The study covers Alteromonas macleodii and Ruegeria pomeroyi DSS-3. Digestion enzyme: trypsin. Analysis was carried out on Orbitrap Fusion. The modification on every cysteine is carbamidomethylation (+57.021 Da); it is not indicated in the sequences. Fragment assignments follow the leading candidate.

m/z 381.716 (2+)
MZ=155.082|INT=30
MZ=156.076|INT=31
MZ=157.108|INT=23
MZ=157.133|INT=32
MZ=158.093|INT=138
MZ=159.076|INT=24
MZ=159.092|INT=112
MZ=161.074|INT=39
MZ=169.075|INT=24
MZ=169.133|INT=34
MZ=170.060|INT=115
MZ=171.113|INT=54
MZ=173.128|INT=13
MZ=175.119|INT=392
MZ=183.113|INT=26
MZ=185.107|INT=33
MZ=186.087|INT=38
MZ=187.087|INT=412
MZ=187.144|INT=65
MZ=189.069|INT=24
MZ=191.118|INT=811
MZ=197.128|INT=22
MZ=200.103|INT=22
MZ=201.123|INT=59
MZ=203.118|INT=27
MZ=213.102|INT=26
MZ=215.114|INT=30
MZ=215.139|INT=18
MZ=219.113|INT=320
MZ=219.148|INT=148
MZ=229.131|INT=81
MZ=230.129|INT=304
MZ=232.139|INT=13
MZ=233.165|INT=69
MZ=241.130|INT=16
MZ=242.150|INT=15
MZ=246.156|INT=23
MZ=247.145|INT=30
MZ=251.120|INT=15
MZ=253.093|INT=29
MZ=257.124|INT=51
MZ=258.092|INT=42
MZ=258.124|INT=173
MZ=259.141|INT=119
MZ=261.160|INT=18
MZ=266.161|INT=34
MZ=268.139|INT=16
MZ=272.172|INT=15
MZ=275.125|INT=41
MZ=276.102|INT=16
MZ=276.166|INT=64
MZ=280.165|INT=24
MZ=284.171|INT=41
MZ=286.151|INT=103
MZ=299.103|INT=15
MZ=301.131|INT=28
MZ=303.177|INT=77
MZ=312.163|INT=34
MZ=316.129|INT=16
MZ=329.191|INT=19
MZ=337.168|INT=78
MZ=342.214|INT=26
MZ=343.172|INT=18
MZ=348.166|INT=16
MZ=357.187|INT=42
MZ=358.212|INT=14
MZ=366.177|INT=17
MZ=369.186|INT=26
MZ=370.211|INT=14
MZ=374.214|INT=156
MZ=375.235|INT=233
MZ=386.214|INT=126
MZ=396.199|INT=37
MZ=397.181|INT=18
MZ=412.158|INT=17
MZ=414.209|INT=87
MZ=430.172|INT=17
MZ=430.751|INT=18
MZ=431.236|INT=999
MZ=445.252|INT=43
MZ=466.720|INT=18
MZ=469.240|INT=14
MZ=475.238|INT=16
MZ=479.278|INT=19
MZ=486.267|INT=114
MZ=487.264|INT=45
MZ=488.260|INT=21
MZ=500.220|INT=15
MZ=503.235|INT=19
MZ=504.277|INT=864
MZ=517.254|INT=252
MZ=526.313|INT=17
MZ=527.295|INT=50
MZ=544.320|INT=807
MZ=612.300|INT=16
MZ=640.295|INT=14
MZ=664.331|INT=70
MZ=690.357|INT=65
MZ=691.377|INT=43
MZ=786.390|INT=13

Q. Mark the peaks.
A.
431.236 → y5
191.118 → a2
544.320 → y6
175.119 → y1
219.113 → b2
374.214 → y4
158.093 → y1-NH3
286.151 → y3-NH3
414.209 → y5-NH3
229.131 → y2-NH3
303.177 → y3
233.165 → internal-FL-CO
171.113 → internal-LG
257.124 → internal-GAGA
527.295 → y6-NH3
357.187 → y4-NH3
186.087 → internal-GAG
246.156 → y2
157.108 → y1-H2O
200.103 → internal-AGA
261.160 → internal-FL
242.150 → internal-LGA

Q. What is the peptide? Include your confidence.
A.
1. AFLGAGAR: 0.99

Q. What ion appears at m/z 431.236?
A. m/z 431.236 corresponds to y5, i.e. the last 5 residues (GAGAR), charge 1+.

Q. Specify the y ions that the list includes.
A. y1, y2, y3, y4, y5 and y6.

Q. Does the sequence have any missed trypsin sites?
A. Count: 0.